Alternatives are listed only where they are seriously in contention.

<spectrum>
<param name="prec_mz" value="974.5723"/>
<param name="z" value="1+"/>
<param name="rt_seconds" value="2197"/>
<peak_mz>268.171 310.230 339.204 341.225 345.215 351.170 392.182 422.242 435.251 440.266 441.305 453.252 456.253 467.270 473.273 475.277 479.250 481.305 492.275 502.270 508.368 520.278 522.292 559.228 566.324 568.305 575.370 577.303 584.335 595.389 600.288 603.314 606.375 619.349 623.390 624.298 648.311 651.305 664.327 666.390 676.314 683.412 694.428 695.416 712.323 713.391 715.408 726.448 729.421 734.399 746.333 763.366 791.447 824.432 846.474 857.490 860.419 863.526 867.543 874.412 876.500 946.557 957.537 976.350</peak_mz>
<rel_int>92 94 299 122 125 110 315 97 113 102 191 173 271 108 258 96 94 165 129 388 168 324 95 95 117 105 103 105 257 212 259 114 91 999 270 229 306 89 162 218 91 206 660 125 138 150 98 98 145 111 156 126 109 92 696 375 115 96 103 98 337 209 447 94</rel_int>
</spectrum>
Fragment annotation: 268.171 = internal-PGI, 339.204 = internal-PGIA, 502.270 = internal-PGIAY, 522.292 = y5, 595.389 = a6, 619.349 = y6, 623.390 = b6, 694.428 = b7, 846.474 = y8, 857.490 = b8, 957.537 = p-NH3
First choice: KLNPGIAYV
Certainty: 0.99
Modifications: none; Theoretical neutral mass: 973.5597 Da; Precursor mass error: +5.5 ppm; Share of listed intensity explained: 36%; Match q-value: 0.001; Protein's organism: Homo sapiens; Stretches of unproven order: L2-N3, G5-I6

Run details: The sample comes from Homo sapiens. Conditions of this sample: material: pancreatic islets; clinical group: non-diabetic donor; treatment: none (untreated); extract: HLA class I-bound peptides (W6/32 immunoprecipitation). The peptides were not produced by a protease digestion step. Spectra from timsTOF SCP.